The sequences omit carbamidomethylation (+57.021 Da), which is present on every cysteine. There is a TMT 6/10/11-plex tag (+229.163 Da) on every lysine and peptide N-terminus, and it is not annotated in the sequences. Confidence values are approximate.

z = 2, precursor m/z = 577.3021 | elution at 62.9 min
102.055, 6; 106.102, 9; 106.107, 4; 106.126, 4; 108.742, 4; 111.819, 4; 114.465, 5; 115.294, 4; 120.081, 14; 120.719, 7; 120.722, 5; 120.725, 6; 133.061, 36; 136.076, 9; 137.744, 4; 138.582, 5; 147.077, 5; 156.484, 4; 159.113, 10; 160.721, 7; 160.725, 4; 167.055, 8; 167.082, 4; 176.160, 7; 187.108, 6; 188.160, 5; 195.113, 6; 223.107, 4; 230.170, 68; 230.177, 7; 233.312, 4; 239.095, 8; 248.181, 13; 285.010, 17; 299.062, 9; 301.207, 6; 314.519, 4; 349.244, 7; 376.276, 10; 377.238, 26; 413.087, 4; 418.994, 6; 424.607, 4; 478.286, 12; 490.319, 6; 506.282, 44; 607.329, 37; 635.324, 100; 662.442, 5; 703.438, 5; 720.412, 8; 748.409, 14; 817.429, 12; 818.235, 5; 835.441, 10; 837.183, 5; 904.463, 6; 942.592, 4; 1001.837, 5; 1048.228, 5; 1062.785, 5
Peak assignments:
| m/z | ion |
|---|---|
| 133.061 | y1 +N |
| 377.238 | b1 +F |
| 506.282 | b2 +E |
| 635.324 | b3 +E |
| 748.409 | b4 +I |
| 835.441 | b5 +S |
| 817.429 | b5-H2O |
| 904.463 | b6-H2O |
| 349.244 | a1 |
| 478.286 | a2 |
| 607.329 | a3 |
| 720.412 | a4 |
| 159.113 | internal-SV-CO |
| 187.108 | internal-SV |
| 102.055 | immonium E |
| 120.081 | immonium F |
| 230.170 | tag ion |
Possible sequences:
* FEEISSVN | firm, 99%
Elemental formula: C48[13C]4H81N10[15N]O18; Calculated mass: 1152.5866 Da; Matched intensity: 61%; Cleavage: one end was not made by the enzyme; Order not shown by the fragments: S6-V7

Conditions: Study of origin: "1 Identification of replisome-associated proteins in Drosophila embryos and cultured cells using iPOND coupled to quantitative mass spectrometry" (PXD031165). The sample derives from Drosophila melanogaster. The digest was prepared with trypsin. Peptide fragmentation: HCD.